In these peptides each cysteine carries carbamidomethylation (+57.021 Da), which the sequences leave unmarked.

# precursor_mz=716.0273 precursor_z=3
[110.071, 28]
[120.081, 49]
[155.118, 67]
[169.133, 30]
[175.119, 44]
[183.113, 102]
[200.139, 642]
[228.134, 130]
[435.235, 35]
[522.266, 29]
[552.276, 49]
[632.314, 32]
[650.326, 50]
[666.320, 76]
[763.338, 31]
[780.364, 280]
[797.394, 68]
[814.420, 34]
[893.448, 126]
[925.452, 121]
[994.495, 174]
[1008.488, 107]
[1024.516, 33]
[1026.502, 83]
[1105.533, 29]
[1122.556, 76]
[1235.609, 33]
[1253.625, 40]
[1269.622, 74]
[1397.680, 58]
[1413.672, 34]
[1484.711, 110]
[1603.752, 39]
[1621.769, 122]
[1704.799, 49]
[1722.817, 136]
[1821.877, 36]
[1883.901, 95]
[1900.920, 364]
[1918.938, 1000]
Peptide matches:
1. NLPVTHSQFQTLNNTFER, probability 99%
Elemental formula: C94H144N28O30 | Bond coverage: 14 of 17 | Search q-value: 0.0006 | Residues the ladder does not order: N1-L2, T15-E17
Marked peaks:
110.071 → H immonium
120.081 → F immonium
175.119 → y1
200.139 → a2
228.134 → b2
435.235 → PVTH internal
522.266 → PVTHS internal
552.276 → y4
650.326 → PVTHSQ internal
666.320 → y5
763.338 → y6-NH3
780.364 → y6
893.448 → y7
994.495 → y8
1024.516 → b9
1105.533 → y9-NH3
1122.556 → y9
1235.609 → b11-H2O
1253.625 → b11
1269.622 → y10
1397.680 → y11
1484.711 → y12
1603.752 → y13-H2O
1621.769 → y13
1704.799 → y14-H2O
1722.817 → y14
1821.877 → y15
1900.920 → y16-H2O
1918.938 → y16

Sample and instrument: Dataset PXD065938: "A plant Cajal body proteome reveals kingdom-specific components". The biological material was derived from Nicotiana benthamiana. The sample: material: leaf nuclear fractions and isolated Cajal bodies; extract: fluorescence-activated sorted nuclei and particles, crosslink reversed; method: label-free, Orbitrap Exploris 480, top20 HCD; pooled peak list. The proteins were cleaved with trypsin. Fragment peaks have been charge-reduced to 1+ wherever their charge could be determined.